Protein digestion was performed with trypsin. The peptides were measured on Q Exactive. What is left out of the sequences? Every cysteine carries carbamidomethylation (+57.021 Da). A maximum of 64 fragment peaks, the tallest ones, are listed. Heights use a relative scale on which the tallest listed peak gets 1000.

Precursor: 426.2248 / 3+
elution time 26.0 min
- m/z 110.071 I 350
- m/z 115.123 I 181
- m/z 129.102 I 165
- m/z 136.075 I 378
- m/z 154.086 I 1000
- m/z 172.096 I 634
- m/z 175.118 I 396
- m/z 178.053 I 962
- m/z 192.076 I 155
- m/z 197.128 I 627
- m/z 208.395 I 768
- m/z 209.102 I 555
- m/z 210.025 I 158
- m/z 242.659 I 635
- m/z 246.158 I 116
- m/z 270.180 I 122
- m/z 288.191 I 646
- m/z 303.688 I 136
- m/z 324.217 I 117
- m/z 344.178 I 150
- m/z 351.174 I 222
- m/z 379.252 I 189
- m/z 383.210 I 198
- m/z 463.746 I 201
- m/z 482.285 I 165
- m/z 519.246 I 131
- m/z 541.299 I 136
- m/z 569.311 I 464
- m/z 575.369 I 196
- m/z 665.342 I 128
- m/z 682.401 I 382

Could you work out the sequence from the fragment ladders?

With m/z 426.2248 and charge 3+, the precursor has a neutral mass of 1275.653 Da.

From a start of water plus a proton (19.018), the y ions read from the C-terminal end:
y1 175.118: +156.100 = R
y2 246.158: +71.040 = A
y3 383.210: +137.052 = H
y4 482.285: +99.075 = V
y5 569.311: +87.026 = S
y6 682.401: +113.090 = L/I
The gap from the last y ion to the whole peptide (MH+) is 594.26, which corresponds to a gap (residues unknown)

b-ion ladder, read starting at the N-terminus, from a single proton (1.007):
b2 209.102: +208.095 = a gap that fits A + H (order open)
b4 351.174: +142.072 = possibly A + A

From b 351.174, y 682.401 and the neutral mass: 244.09 = a gap that fits M(+15.99) + P (order open)

Partial sequence: <208.095><142.072><244.09>LSVHAR. Any L could be I.

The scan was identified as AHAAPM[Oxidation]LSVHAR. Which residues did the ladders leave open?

Gap 208.095 -> AH (208.096)
Gap 142.072 -> AA (142.074)
Gap 244.09 -> PM[Oxidation] (244.088)
Whole peptide: calculated 1275.651 Da, measured 1275.653.

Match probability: 0.99
Ions assigned: b2 = 209.102, y5 = 569.311, y1 = 175.118, y6 = 682.401, H immonium = 110.071, b4 = 351.174, y8²⁺ = 463.746, y3 = 383.210, y4 = 482.285, y2 = 246.158